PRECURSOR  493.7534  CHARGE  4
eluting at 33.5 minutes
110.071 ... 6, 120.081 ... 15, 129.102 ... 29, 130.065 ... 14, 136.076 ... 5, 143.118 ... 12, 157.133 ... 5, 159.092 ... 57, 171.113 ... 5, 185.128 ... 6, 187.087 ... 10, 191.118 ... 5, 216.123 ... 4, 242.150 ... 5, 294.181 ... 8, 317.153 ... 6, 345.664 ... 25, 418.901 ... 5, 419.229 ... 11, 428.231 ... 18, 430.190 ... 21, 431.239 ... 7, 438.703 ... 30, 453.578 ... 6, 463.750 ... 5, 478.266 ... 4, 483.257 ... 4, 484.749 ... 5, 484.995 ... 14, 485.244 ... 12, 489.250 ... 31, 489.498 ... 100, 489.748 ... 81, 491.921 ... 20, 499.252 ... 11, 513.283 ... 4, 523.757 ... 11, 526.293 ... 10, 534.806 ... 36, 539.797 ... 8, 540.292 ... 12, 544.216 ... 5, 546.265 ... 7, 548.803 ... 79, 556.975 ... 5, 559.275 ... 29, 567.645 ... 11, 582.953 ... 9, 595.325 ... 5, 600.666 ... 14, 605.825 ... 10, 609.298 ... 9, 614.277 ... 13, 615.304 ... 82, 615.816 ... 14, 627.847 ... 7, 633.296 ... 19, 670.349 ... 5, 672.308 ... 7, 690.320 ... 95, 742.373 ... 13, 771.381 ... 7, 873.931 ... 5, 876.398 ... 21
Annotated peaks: y2 (294.18) | y3 (431.24) | y3 2+ (216.12) | y4 (546.27) | y5 (633.30) | y5 2+ (317.15) | y6 (690.32) | y6 2+ (345.66) | y7 (876.40) | y7 2+ (438.70) | y9 2+ (523.76) | y10 2+ (559.28) | y11 2+ (615.82) | y12 3+ (453.58) | y13 3+ (491.92) | y16 2+ (873.93) | y16 3+ (582.95) | y17 3+ (615.30) | b5 (499.25) | b6 (614.28) | b7 (742.37) | b8 2+ (428.23) | b9 2+ (463.75) | b11 2+ (548.80) | b13 2+ (670.35) | b15 2+ (771.38) | b17 3+ (609.30) | y1-H2O (129.10) | y6-H2O (672.31) | y7-NH3 2+ (430.19) | b8-H2O 2+ (419.23) | b10-H2O 2+ (483.26) | b11-H2O 2+ (539.80) | b11-NH3 2+ (540.29) | prec-H2O 4+ (489.25) | prec-NH3 4+ (489.50) | GL-CO internal (143.12) | LA-CO internal (157.13) | GL internal (171.11) | LA internal (185.13) | LAG internal (242.15) | H immonium (110.07) | F immonium (120.08) | W immonium (159.09) | prec-NH3 4+ 13C (489.75)
Candidate: KPGSEDKLAGLWGSDHFK
P(correct): 99%
Other possibilities: none close
Mods: none; Formula: C89H134N24O27; Monoisotopic mass: 1970.9850 Da; Mass error: -0.3 ppm; Bonds covered: 14 of 17; Order taken from the database: G3-E5, G10-L11

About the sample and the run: Sample details: run type: standard. MS/MS fragmentation: HCD. Sample: chemically synthesised peptides.